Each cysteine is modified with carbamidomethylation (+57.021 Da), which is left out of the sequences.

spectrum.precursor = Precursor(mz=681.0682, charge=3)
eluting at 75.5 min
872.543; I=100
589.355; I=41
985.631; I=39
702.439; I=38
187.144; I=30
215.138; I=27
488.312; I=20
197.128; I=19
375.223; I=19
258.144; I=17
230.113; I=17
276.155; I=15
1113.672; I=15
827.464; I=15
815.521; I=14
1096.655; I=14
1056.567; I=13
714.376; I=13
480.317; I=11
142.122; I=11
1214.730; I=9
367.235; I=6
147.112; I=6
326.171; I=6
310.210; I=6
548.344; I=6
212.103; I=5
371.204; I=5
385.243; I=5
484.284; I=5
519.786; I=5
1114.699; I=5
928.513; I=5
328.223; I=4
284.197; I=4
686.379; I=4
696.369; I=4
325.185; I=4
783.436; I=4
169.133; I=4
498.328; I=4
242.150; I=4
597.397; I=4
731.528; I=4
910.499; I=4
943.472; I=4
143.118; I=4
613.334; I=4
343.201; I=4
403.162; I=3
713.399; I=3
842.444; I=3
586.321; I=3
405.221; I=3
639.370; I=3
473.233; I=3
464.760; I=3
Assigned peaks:
147.112  y1
276.155  y2
375.223  y3
488.312  y4
589.355  y5
702.439  y6
815.521  y7
872.543  y8
985.631  y9
1113.672  y10
1214.730  y11
215.138  b2
586.321  b4
714.376  b5
827.464  b6
928.513  b7
464.760  b7 2+
1056.567  b8
258.144  y2-H2O
1096.655  y10-NH3
548.344  y10-H2O 2+
197.128  b2-H2O
326.171  b3-H2O
696.369  b5-H2O
910.499  b7-H2O
519.786  b8-H2O 2+
187.144  a2
686.379  a5
212.103  int TQ-H2O
230.113  int TQ
242.150  int QL
284.197  int LGL
310.210  int LLT-H2O
328.223  int LLT
371.204  int K(gg)Q
385.243  int GLLT
473.233  int TEK(gg)
484.284  int K(gg)QL
613.334  int EK(gg)QL
Peptide: LTEK(gg)QLTQLGLLTLVEK
Estimated confidence: near certain
Elemental formula: C91H161N23O29 | Precursor error: -0.1 ppm | Intensity explained: 87% | Backbone bonds with an ion: 14 of 16 | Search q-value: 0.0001 | Protein: DENN domain-containing protein 4C (Dennd4c, A6H8H2) | Position in protein: 283-299 | Organism: Mus musculus | Residues the ladder does not order: L1-T2, E3-K4

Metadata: This one is from Mus musculus. The sample: material: macrophages; treatment: vehicle (PBS); extract: K-ε-GG ubiquitin remnant peptide enrichment. The enzyme used for digestion was trypsin. The measurements used Q Exactive as the mass spectrometer and HCD for fragmentation.